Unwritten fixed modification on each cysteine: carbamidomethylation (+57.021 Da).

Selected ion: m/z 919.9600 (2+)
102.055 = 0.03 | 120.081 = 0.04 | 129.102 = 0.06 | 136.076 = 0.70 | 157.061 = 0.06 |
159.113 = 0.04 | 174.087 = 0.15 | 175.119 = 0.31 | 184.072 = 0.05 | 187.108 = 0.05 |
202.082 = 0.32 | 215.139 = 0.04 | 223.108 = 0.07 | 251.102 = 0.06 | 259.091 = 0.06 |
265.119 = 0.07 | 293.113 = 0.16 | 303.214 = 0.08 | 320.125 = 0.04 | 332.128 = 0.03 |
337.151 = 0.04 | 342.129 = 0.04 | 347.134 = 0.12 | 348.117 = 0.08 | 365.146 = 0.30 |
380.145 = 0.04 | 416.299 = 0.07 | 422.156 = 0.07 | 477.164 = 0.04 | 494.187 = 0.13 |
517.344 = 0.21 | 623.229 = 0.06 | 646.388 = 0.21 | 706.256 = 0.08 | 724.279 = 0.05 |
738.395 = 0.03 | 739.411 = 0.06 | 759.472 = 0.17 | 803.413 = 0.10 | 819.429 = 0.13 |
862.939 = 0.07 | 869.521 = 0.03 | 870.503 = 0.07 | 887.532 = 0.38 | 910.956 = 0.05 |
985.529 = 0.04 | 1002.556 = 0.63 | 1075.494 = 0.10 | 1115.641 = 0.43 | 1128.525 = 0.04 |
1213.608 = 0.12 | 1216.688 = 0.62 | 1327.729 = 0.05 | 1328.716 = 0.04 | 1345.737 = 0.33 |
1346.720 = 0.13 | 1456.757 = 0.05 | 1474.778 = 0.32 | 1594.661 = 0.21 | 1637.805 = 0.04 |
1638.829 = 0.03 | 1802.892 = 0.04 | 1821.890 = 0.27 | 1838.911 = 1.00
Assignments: 175.119 y(1) +R | 303.214 y(2) +K | 416.299 y(3) +L | 517.344 y(4) +T | 646.388 y(5) +E | 759.472 y(6) +L | 887.532 y(7) +Q | 1002.556 y(8) +D | 1115.641 y(9) +L | 1216.688 y(10) +T | 1345.737 y(11) +E | 1474.778 y(12) +E | 819.429 y(13)++ +Y | 862.939 y(14)++ +S | 202.082 b(2) +NS | 365.146 b(3) +Y | 494.187 b(4) +E | 623.229 b(5) +E | 724.279 b(6) +T | 869.521 y(7)-H2O | 870.503 y(7)-NH3 | 985.529 y(8)-NH3 | 1327.729 y(11)-H2O | 1328.716 y(11)-NH3 | 1456.757 y(12)-H2O | 184.072 b(2)-H2O | 347.134 b(3)-H2O | 348.117 b(3)-NH3 | 477.164 b(4)-NH3 | 174.087 a(2) | 337.151 a(3) | 910.956 parent-H2O++ | 1838.911 parent | 215.139 TL internal | 223.108 SY-CO internal | 251.102 SY internal | 259.091 EE internal | 265.119 YE-CO internal | 293.113 YE internal | 380.145 SYE internal | 422.156 YEE internal | 102.055 immonium E | 136.076 immonium Y
Suggested sequence: NSYEETLDQLETLKR (confidence 0.99)
Calculated mass: 1837.9058 Da; Error: -0.2 ppm; Share of listed intensity explained: 83%; Bonds covered: 14 of 14; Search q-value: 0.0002; Neutral mass: 1837.905 Da; Order not shown by the fragments: none

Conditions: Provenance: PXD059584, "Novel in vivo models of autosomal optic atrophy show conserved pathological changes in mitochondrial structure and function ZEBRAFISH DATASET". This one is from Danio rerio. The sample: material: larval heads. Enzyme used for proteolysis: trypsin. MS used: Q Exactive. Fragment m/z values are singly charged equivalents where a charge could be assigned, and as recorded otherwise.